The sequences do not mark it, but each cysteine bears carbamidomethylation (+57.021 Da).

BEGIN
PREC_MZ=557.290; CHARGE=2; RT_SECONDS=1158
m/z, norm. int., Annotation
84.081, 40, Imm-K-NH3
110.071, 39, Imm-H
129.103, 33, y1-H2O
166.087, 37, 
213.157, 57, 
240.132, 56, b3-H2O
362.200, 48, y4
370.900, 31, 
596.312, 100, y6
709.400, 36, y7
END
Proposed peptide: GTVM[Oxidation]LPHGTGK
How sure: very likely
Chemical formula: C47H80N14O15S
Calculated monoisotopic mass: 1112.5648 Da
Neutral mass: 1112.565 Da
Residues whose order the peaks leave open: G1-M4, P6-H7, G8-K11

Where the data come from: Species sampled: Microbacterium sp. LEw-1055. Protease: trypsin. Instrument used: Q Exactive HF.